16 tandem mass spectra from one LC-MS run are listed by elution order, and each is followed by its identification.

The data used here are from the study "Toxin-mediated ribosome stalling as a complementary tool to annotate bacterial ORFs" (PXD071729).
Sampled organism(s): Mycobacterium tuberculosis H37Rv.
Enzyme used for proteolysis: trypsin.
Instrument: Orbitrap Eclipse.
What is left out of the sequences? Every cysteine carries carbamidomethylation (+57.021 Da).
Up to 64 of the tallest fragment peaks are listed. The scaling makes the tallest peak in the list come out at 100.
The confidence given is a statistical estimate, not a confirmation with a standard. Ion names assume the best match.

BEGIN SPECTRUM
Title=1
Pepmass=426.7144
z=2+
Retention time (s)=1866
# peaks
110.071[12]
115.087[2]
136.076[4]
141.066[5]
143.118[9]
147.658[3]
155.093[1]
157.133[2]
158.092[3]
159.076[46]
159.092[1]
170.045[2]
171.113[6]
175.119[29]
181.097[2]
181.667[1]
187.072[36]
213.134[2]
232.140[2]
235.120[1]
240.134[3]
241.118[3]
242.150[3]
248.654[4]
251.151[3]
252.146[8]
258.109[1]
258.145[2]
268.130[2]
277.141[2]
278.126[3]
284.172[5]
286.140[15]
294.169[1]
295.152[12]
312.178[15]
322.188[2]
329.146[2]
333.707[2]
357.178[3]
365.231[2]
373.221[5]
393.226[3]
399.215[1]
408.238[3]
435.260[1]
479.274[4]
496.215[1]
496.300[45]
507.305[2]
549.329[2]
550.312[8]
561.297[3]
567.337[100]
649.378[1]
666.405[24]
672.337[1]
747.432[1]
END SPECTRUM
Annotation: 136.076 -> immonium Y | 158.092 -> y1-17 | 175.119 -> y1 | 232.140 -> y2 | 561.297 -> y5 | 672.337 -> y6-17
Suggested sequence: YQTLDGR, strong
Calculated monoisotopic mass: 851.4137 Da
Precursor neutral mass: 851.414 Da
Order not fixed by the main ion series: Y1-Q2, T3-D5
Probably mixed in: DAVAAIHR (2+, m/z 426.74): 187.072 -> b2 | 286.140 -> b3 | 312.178 -> y2 | 357.178 -> b4 | 496.300 -> y4 | 567.337 -> y5 | 666.405 -> y6

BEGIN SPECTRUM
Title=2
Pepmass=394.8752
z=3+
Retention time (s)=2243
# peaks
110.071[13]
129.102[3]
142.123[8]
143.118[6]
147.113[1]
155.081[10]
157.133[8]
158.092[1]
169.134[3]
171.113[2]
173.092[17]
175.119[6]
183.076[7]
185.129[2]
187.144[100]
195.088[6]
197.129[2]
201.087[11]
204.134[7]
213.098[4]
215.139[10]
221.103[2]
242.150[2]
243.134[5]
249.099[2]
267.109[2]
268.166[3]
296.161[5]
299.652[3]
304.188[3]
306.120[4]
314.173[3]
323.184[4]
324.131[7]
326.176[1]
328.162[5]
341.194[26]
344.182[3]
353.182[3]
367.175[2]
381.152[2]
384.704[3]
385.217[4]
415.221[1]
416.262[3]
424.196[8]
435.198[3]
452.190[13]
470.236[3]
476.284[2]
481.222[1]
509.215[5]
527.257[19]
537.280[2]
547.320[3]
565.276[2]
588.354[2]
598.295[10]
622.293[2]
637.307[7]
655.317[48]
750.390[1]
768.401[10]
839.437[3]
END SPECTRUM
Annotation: 110.071 -> immonium H | 129.102 -> y1-18 | 143.118 -> int(LG-28) | 147.113 -> y1 | 157.133 -> int(AL-28) | 171.113 -> int(LG) | 173.092 -> int(EA-28) | 183.076 -> int(EA-18) | 185.129 -> int(AL) | 187.144 -> a2 | 195.088 -> int(HG) | 197.129 -> b2-18 | 201.087 -> int(EA) | 204.134 -> y2 | 215.139 -> b2 | 242.150 -> int(ALG) | 243.134 -> int(IE) | 249.099 -> int(EH-18) | 267.109 -> int(EH) | 296.161 -> int(IEA-18) | 299.652 -> y6(2+) | 306.120 -> int(GEH-18) | 314.173 -> int(IEA) | 323.184 -> y3-18 | 324.131 -> int(GEH) | 328.162 -> y7(2+) | 341.194 -> y3 | 344.182 -> b3 | 381.152 -> int(GEHG) | 384.704 -> y8(2+) | 415.221 -> b4 | 470.236 -> y4 | 527.257 -> y5 | 598.295 -> y6 | 637.307 -> y7-18 | 655.317 -> y7 | 750.390 -> y8-18 | 768.401 -> y8 | 839.437 -> y9
Suggested sequence: TIEALGAGEHGK, very strong
Calculated monoisotopic mass: 1181.6041 Da
Precursor neutral mass: 1181.604 Da
Order not fixed by the main ion series: T1-I2

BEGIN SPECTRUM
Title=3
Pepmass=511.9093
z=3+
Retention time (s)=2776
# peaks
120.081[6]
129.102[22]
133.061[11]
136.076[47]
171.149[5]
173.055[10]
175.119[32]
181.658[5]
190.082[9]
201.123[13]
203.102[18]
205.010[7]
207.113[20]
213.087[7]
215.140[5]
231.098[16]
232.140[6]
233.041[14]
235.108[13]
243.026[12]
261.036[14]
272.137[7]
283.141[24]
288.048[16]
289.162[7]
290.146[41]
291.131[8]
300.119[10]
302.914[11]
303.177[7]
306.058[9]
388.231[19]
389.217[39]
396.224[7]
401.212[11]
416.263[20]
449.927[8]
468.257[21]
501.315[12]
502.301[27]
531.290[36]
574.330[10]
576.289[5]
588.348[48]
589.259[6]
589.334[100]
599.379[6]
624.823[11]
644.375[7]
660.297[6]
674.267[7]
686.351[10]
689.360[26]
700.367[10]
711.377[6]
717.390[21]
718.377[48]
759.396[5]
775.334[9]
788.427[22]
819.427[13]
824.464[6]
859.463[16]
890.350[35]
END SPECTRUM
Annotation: 175.119 -> y1 | 303.177 -> y2 | 416.263 -> y3 | 531.290 -> y4 | 589.259 -> b5 | 644.375 -> y5 | 660.297 -> b6 | 759.396 -> y6 | 890.350 -> b8
Suggested sequence: TDRTDADDLDLQR, very strong
Calculated monoisotopic mass: 1532.7067 Da
Precursor neutral mass: 1532.706 Da
Order not fixed by the main ion series: T1-D5

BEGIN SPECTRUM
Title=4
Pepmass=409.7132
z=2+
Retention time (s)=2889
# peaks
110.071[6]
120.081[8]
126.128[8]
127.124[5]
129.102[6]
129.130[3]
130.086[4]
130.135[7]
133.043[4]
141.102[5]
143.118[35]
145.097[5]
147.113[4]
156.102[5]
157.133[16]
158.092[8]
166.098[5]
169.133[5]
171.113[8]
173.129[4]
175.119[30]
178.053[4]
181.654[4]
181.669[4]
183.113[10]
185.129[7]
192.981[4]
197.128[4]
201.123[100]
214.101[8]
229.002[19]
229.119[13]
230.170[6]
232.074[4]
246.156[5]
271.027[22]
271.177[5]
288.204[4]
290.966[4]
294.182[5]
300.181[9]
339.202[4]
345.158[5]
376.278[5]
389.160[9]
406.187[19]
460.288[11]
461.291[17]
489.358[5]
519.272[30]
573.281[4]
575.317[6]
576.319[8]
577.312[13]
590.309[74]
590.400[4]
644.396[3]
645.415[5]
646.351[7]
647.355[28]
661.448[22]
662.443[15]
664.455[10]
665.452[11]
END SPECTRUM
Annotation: 133.043 -> immonium C(cam) | 158.092 -> y1-17 | 175.119 -> y1 | 201.123 -> a2 | 229.119 -> b2 | 246.156 -> y2 | 345.158 -> int(ALC) | 389.160 -> y3-17 | 406.187 -> y3 | 519.272 -> y4 | 590.309 -> y5
Suggested sequence: DLALCAR, very strong
Calculated monoisotopic mass: 817.4116 Da
Precursor neutral mass: 817.412 Da
Order not fixed by the main ion series: D1-L2

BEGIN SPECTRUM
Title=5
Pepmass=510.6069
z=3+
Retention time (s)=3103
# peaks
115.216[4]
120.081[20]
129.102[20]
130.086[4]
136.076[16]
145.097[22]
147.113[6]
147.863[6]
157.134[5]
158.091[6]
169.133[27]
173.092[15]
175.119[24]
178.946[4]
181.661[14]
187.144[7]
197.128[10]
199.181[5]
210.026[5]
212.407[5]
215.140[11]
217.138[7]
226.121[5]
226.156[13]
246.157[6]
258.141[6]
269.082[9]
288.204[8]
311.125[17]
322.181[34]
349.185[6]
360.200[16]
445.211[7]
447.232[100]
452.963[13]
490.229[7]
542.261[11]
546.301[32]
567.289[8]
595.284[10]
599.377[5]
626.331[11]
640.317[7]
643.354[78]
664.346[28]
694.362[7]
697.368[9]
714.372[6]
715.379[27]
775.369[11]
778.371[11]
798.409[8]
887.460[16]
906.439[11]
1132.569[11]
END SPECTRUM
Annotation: 120.081 -> immonium F | 145.097 -> a2 | 158.091 -> y1-17 | 169.133 -> int(PV-28) | 173.092 -> b2 | 175.119 -> y1 | 197.128 -> int(PV) | 226.156 -> int(PK) | 322.181 -> y7(2+) | 349.185 -> y8-17(2+) | 360.200 -> y4 | 447.232 -> y5 | 490.229 -> int(PSFSA) | 546.301 -> y6 | 626.331 -> y7-17 | 643.354 -> y7 | 697.368 -> y8-17 | 798.409 -> b8-18 | 887.460 -> b9 | 1132.569 -> y12
Suggested sequence: TAPKPSFSAPVSGAGR, strong
Calculated monoisotopic mass: 1528.7998 Da
Precursor neutral mass: 1528.799 Da
Order not fixed by the main ion series: T1-A2, P3-K4, P5-A9, G13-G15
Probably mixed in: YPPSPPPQPTQYR (3+, m/z 509.92): 445.211 -> b4 | 542.261 -> b5 | 567.289 -> y4 | 664.346 -> y5

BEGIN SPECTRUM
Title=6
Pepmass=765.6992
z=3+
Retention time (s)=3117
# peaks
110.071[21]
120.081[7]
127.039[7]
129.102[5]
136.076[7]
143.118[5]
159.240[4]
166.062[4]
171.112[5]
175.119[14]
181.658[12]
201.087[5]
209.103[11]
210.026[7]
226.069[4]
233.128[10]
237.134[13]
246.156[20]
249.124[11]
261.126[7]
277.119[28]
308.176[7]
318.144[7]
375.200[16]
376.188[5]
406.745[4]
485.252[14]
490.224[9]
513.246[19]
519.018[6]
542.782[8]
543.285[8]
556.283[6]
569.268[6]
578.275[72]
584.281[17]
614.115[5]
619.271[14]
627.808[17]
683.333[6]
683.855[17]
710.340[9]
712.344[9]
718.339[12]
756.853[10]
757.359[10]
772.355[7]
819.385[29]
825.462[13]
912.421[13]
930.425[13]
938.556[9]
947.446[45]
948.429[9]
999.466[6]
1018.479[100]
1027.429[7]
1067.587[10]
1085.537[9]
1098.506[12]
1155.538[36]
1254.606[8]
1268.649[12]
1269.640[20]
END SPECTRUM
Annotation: 129.102 -> y1-18 | 136.076 -> immonium Y | 143.118 -> a2 | 171.112 -> b2 | 683.333 -> b12-18(2+) | 710.340 -> y5 | 825.462 -> b7 | 912.421 -> y7 | 938.556 -> b8 | 1027.429 -> y8 | 1067.587 -> b9 | 1098.506 -> y18(2+) | 1268.649 -> b11
Suggested sequence: VAQIRQEIENSDSDYDREK, strong
Calculated monoisotopic mass: 2294.0775 Da
Precursor neutral mass: 2294.076 Da
Order not fixed by the main ion series: Q3-E7, N10-S11, S13-D14, Y15-K19
Probably mixed in: FEVHAQTVEDEAR (2+, m/z 765.86): 175.119 -> y1 | 246.156 -> y2 | 277.119 -> b2 | 375.200 -> y3 | 376.188 -> b3 | 490.224 -> y4 | 513.246 -> b4 | 584.281 -> b5 | 712.344 -> b6 | 718.339 -> y6 | 819.385 -> y7 | 947.446 -> y8 | 1018.479 -> y9 | 1155.538 -> y10 | 1254.606 -> y11

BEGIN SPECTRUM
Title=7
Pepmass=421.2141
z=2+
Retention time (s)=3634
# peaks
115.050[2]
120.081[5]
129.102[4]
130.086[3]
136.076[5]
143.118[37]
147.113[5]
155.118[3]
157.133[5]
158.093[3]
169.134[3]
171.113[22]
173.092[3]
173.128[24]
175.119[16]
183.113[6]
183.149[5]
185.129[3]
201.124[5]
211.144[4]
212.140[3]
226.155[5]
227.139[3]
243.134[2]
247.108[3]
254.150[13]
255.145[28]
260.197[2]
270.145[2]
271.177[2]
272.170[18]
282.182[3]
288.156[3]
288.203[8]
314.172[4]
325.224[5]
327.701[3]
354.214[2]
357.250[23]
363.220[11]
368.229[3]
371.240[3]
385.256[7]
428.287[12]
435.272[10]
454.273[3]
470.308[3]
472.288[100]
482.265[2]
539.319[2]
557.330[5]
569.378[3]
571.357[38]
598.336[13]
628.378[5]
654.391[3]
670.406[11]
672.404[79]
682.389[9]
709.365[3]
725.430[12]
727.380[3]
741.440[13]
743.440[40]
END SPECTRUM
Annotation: 115.050 -> b2 | 120.081 -> immonium F | 136.076 -> immonium Y | 158.093 -> y1-17 | 175.119 -> y1 | 271.177 -> y2-17 | 288.203 -> y2 | 435.272 -> y3 | 598.336 -> y4 | 709.365 -> y5-18 | 727.380 -> y5
Suggested sequence: GGEYFLR, strong
Calculated monoisotopic mass: 840.4130 Da
Precursor neutral mass: 840.414 Da
Order not fixed by the main ion series: none

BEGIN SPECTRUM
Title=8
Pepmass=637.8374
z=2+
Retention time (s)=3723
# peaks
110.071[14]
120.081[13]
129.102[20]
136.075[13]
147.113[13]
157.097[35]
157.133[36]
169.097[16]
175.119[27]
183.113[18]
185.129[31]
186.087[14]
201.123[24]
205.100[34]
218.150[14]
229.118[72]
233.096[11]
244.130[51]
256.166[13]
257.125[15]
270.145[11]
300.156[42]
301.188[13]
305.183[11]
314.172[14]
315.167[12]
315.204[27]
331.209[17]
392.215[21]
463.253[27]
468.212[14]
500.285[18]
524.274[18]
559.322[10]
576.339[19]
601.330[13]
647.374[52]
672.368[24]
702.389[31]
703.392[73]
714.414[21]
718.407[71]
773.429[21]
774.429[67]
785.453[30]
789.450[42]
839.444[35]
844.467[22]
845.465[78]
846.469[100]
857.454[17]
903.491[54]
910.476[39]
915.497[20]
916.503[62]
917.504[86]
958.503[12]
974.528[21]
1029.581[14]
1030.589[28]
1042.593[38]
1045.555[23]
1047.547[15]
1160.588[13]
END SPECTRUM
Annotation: 129.102 -> y1-18 | 147.113 -> y1 | 201.123 -> a2 | 218.150 -> y2 | 229.118 -> b2 | 256.166 -> int(AAL) | 257.125 -> int(AAN) | 300.156 -> b3 | 305.183 -> y3 | 392.215 -> y4 | 463.253 -> y5 | 468.212 -> b5-17 | 576.339 -> y6 | 647.374 -> y7 | 718.407 -> y8 | 789.450 -> y9 | 903.491 -> y10 | 974.528 -> y11 | 1160.588 -> y13
Suggested sequence: LDAANAAALASSAK selected as M+1, strong
Calculated monoisotopic mass: 1272.6674 Da
Precursor neutral mass: 1273.660 Da (M+1 peak)
Order not fixed by the main ion series: none
Probably mixed in: SGVLAAAGTVNGVR (2+, m/z 636.36): 175.119 -> y1 | 244.130 -> b3 | 331.209 -> y3 | 702.389 -> y7 | 773.429 -> y8 | 844.467 -> y9 | 915.497 -> y10

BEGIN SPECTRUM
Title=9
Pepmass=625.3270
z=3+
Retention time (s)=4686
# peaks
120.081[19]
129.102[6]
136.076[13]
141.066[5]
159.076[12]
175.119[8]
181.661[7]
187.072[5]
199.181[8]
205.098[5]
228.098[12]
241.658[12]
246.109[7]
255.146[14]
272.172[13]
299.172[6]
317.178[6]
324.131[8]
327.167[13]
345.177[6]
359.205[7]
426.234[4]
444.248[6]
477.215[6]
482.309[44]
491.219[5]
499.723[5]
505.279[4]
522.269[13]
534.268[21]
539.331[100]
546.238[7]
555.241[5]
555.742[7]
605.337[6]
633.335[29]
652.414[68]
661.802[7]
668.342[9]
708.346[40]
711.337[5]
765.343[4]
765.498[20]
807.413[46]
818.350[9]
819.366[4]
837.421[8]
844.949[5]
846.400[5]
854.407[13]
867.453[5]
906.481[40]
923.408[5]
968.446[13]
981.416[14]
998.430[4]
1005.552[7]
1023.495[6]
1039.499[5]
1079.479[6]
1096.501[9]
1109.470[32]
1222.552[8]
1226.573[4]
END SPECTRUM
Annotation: 136.076 -> immonium Y | 159.076 -> a2 | 175.119 -> y1 | 187.072 -> b2 | 241.658 -> y4(2+) | 255.146 -> y2-17 | 272.172 -> y2 | 482.309 -> y4 | 539.331 -> y5 | 546.238 -> b10-18(2+) | 555.241 -> b10(2+) | 555.742 -> b10(2+) isotope | 652.414 -> y6 | 765.498 -> y7 | 818.350 -> b8 | 981.416 -> b9 | 1109.470 -> b10 | 1222.552 -> b11
Suggested sequence: GEGTTKEDYQILGPLPR, very strong
Calculated monoisotopic mass: 1872.9581 Da
Precursor neutral mass: 1872.959 Da
Order not fixed by the main ion series: G1-E2, G3-D8, P14-L15
Probably mixed in: TGSVVVWYSPR (2+, m/z 625.83): 246.109 -> b3 | 345.177 -> b4 | 359.205 -> y3 | 444.248 -> b5 | 522.269 -> y4 | 708.346 -> y5 | 807.413 -> y6 | 906.481 -> y7 | 1005.552 -> y8

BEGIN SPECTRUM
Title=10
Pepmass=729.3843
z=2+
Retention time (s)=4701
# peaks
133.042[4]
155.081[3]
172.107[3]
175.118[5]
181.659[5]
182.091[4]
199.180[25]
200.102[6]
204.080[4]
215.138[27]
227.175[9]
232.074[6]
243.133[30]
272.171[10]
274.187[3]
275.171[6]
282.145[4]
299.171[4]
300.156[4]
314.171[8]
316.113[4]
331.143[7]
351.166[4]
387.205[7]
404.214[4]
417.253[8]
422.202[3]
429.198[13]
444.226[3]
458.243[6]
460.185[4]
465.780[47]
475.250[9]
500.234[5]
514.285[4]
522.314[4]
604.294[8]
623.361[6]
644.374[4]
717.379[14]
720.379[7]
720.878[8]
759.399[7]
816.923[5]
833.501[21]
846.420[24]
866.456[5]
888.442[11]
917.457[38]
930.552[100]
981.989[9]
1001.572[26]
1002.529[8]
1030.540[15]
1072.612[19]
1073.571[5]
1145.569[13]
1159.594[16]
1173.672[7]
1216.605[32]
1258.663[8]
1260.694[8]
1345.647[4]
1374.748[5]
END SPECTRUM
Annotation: 172.107 -> a2 | 175.118 -> y1 | 182.091 -> b2-18 | 200.102 -> b2 | 274.187 -> y2 | 282.145 -> b3-17 | 299.171 -> b3 | 644.374 -> y5 | 720.379 -> prec-18(2+) | 720.878 -> prec-18(2+) isotope | 759.399 -> y6 | 888.442 -> y7 | 1159.594 -> y10 | 1258.663 -> y11
Suggested sequence: QAVSALEDQLEVR, strong
Calculated monoisotopic mass: 1456.7522 Da
Precursor neutral mass: 1456.754 Da
Order not fixed by the main ion series: Q1-A2, S4-L6, Q9-E11
Probably mixed in: LEADLAELEAEGAK (2+, m/z 729.87): 243.133 -> b2 | 275.171 -> y3 | 314.171 -> b3 | 404.214 -> y4 | 429.198 -> b4 | 475.250 -> y5 | 604.294 -> y6 | 717.379 -> y7 | 846.420 -> y8 | 917.457 -> y9 | 1030.540 -> y10 | 1145.569 -> y11 | 1216.605 -> y12 | 1345.647 -> y13

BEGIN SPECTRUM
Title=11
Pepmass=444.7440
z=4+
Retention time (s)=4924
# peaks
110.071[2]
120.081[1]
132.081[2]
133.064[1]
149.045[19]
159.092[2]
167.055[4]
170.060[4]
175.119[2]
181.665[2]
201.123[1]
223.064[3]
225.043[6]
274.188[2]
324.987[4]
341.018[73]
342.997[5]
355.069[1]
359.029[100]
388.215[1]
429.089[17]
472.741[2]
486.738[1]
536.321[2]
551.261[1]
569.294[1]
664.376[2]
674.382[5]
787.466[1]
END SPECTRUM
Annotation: 110.071 -> immonium H | 159.092 -> immonium W | 175.119 -> y1 | 274.188 -> y2 | 486.738 -> b8-17(2+) | 674.382 -> y6 | 787.466 -> y7
Suggested sequence: WDIRPSPHLGTLEVR, strong
Calculated monoisotopic mass: 1774.9479 Da
Precursor neutral mass: 1774.947 Da
Order not fixed by the main ion series: W1-H8, G10-E13

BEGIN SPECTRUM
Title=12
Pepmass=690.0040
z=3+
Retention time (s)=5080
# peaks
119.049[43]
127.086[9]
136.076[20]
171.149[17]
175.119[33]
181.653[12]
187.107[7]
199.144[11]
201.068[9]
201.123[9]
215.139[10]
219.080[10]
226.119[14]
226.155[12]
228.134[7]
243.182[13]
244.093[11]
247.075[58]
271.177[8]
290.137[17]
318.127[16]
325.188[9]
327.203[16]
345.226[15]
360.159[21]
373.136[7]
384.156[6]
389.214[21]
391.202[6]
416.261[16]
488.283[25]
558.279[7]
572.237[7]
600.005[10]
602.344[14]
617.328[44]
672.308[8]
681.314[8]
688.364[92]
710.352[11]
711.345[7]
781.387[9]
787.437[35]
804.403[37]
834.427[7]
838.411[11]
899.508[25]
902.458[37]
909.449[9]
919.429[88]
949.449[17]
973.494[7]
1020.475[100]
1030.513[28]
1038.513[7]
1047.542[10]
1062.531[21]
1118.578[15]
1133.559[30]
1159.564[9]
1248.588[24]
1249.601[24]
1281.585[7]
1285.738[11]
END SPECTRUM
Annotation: 136.076 -> immonium Y | 171.149 -> a2 | 175.119 -> y1 | 199.144 -> b2 | 228.134 -> int(VQ) | 244.093 -> int(GAD) | 327.203 -> b3 | 373.136 -> int(EGAD) | 384.156 -> int(YGY) | 389.214 -> y3 | 488.283 -> y4 | 617.328 -> y5 | 688.364 -> y6 | 710.352 -> b6 | 781.387 -> b7 | 787.437 -> y7 | 838.411 -> b8 | 902.458 -> y8 | 909.449 -> b9 | 973.494 -> y9 | 1020.475 -> b10-18 | 1030.513 -> y10 | 1159.564 -> y11 | 1281.585 -> b13
Suggested sequence: VVQYGYAGAEGADVAEVVDR, very strong
Calculated monoisotopic mass: 2066.9909 Da
Precursor neutral mass: 2066.990 Da
Order not fixed by the main ion series: Y4-Y6, V18-D19
Probably mixed in: MDLTDDSWAAVR (2+, m/z 690.32): 247.075 -> b2 | 345.226 -> y3 | 360.159 -> b3 | 416.261 -> y4 | 602.344 -> y5 | 804.403 -> y7 | 919.429 -> y8 | 1133.559 -> y10 | 1248.588 -> y11

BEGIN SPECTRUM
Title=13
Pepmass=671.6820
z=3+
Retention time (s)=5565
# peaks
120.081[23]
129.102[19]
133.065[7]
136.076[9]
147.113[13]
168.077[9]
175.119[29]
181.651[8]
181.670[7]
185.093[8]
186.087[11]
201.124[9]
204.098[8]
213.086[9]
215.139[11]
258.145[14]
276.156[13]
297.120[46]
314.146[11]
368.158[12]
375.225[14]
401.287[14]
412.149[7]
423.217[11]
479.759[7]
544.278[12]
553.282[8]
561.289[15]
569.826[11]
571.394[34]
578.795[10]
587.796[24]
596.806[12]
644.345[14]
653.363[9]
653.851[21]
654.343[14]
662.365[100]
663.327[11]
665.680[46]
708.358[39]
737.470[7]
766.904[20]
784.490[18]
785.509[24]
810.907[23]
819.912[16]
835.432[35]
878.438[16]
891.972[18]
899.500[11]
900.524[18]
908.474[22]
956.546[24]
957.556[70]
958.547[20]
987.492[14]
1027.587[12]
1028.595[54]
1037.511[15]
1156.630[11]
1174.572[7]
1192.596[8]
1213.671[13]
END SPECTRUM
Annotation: 120.081 -> immonium F | 129.102 -> y1-18 | 147.113 -> y1 | 213.086 -> b2-18 | 258.145 -> y2-18 | 276.156 -> y2 | 375.225 -> y3 | 423.217 -> b7-18(2+) | 479.759 -> b8-18(2+) | 544.278 -> b9-18(2+) | 553.282 -> b9(2+) | 561.289 -> y5 | 587.796 -> b10-18(2+) | 596.806 -> b10(2+) | 644.345 -> b11-18(2+) | 665.680 -> prec-18(3+) | 708.358 -> y6 | 766.904 -> y13(2+) | 810.907 -> b14-18(2+) | 819.912 -> b14(2+) | 835.432 -> y14(2+) | 891.972 -> y15(2+) | 908.474 -> y8 | 1037.511 -> y9 | 1192.596 -> b10
Suggested sequence: ETLHRPELESIFADVEK, very strong
Calculated monoisotopic mass: 2012.0215 Da
Precursor neutral mass: 2012.024 Da
Order not fixed by the main ion series: E1-T2, R5-L8, A13-D14

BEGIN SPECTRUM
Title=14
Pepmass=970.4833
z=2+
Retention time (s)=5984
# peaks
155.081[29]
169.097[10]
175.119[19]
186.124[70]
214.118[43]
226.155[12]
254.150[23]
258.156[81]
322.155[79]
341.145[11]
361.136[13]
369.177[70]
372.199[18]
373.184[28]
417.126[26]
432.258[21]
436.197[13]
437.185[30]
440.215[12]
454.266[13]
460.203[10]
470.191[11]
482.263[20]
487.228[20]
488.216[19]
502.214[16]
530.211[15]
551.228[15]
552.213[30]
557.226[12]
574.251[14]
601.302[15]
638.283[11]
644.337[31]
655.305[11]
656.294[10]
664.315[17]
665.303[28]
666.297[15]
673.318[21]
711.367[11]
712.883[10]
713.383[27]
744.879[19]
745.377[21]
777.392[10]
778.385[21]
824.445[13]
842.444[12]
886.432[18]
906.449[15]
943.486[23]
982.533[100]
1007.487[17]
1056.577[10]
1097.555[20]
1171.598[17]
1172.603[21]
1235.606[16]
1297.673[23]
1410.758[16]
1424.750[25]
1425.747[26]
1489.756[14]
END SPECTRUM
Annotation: 175.119 -> y1 | 417.126 -> b4 | 432.258 -> y4 | 502.214 -> a5 | 530.211 -> b5 | 644.337 -> y6 | 982.533 -> y9 | 1097.555 -> y10 | 1297.673 -> y12 | 1410.758 -> y13
Suggested sequence: DDEGILSIDPQLPDGISR, strong
Calculated monoisotopic mass: 1938.9535 Da
Precursor neutral mass: 1938.952 Da
Order not fixed by the main ion series: D1-G4, S7-I8, P10-L12, P13-D14, G15-S17

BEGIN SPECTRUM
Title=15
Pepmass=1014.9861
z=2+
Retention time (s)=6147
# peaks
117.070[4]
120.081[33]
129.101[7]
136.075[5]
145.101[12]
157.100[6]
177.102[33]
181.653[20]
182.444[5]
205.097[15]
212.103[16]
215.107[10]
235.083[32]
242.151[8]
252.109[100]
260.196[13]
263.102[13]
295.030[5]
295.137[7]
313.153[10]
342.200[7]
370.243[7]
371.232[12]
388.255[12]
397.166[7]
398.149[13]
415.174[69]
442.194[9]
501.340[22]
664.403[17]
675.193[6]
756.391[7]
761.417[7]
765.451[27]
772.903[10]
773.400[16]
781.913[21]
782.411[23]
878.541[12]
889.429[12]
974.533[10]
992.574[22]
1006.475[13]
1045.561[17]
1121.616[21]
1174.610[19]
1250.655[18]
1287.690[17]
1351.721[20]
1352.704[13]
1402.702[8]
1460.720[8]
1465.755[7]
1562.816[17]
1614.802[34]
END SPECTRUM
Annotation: 136.075 -> immonium Y | 235.083 -> b2-17 | 252.109 -> b2 | 397.166 -> b3-18 | 398.149 -> b3-17 | 415.174 -> b3 | 889.429 -> y16(2+) | 974.533 -> y9 | 1006.475 -> prec-17(2+) | 1045.561 -> y10 | 1174.610 -> y11 | 1287.690 -> y12 | 1402.702 -> y13 | 1614.802 -> y15
Suggested sequence: NHYPDDIEATIQEITGGR, strong
Calculated monoisotopic mass: 2027.9548 Da
Precursor neutral mass: 2027.958 Da
Order not fixed by the main ion series: N1-H2, P4-D5, T10-R18

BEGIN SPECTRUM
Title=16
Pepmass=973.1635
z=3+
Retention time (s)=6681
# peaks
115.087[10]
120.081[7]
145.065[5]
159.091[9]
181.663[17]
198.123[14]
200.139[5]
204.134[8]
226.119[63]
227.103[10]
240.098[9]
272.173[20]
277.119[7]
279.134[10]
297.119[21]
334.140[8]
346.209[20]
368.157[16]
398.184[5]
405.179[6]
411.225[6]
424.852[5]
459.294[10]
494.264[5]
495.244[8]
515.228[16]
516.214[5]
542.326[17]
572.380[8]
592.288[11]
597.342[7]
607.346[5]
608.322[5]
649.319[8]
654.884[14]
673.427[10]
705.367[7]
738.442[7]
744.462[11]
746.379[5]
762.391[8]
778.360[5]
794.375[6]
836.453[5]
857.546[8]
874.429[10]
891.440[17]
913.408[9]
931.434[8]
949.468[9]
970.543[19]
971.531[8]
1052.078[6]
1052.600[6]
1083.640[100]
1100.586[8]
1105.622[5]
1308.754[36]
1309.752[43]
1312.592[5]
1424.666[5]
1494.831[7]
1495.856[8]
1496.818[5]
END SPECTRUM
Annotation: 120.081 -> immonium F | 159.091 -> immonium W | 198.123 -> int(PQ-28) | 204.134 -> y2 | 226.119 -> int(PQ) | 227.103 -> int(EP) | 240.098 -> b2-18 | 277.119 -> int(FE) | 297.119 -> b3-18 | 334.140 -> int(FEG) | 346.209 -> y4 | 368.157 -> b4-18 | 398.184 -> int(PWN) | 405.179 -> int(GAFE) | 411.225 -> int(PELA) | 459.294 -> y5 | 515.228 -> b5-18 | 516.214 -> b5-17 | 542.326 -> y11(2+) | 572.380 -> y6 | 592.288 -> int(PPPWN) | 608.322 -> int(PPWNI) | 654.884 -> y13(2+) | 673.427 -> y7 | 744.462 -> y8 | 857.546 -> y9 | 913.408 -> b9 | 1083.640 -> y11 | 1308.754 -> y13 | 1309.752 -> y13 isotope | 1494.831 -> y15
Suggested sequence: EQGAFEGPPPWNIGEPQPELATLIAAGK, strong
Calculated monoisotopic mass: 2916.4658 Da
Precursor neutral mass: 2916.469 Da
Order not fixed by the main ion series: E1-P9, P10-I13, G14-E15, P16-Q17, P18-E19, G27-K28